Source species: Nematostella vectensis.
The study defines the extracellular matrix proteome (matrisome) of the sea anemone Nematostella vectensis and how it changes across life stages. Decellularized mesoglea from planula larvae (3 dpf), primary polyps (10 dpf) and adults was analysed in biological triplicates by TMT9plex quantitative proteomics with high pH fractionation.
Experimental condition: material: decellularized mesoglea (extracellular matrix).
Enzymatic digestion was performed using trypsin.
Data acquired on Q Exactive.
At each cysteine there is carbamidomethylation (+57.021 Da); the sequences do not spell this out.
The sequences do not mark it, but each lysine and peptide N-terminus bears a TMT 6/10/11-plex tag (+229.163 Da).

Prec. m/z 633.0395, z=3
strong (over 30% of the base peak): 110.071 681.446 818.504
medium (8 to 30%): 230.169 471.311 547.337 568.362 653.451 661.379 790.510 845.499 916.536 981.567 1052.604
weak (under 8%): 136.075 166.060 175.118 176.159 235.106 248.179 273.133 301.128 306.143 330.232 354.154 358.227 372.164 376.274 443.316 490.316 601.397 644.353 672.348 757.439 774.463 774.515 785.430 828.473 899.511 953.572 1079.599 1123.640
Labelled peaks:
376.274 y1
490.316 y2
547.337 y3
661.379 y4
774.463 y5
845.499 y6
916.536 y7
1079.599 y8
358.227 b2
471.311 b3
568.362 b4
681.446 b5
818.504 b6
981.567 b7
1052.604 b8
1123.640 b9
644.353 y4-NH3
757.439 y5-NH3
828.473 y6-NH3
899.511 y7-NH3
330.232 a2
443.316 a3
653.451 a5
790.510 a6
953.572 a7
235.106 internal YA
273.133 internal HY-CO
301.128 internal HY
306.143 internal YAA
372.164 internal HYA
110.071 H immonium
136.075 Y immonium
230.169 intact tag
Interpretation: GALPLHYAAINGNK
How sure: high
Mods: only the fixed ones
Formula: C81[13C]8H143N21[15N]2O22
Monoisotopic mass: 1896.0987 Da
Mass error: -1.1 ppm
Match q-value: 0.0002
From protein: Uncharacterized protein (NEMVEDRAFT_v1g221185, A7T238)
Position in protein: 441-454
Observed mass: 1896.097 Da
Residues whose order the peaks leave open: G1-A2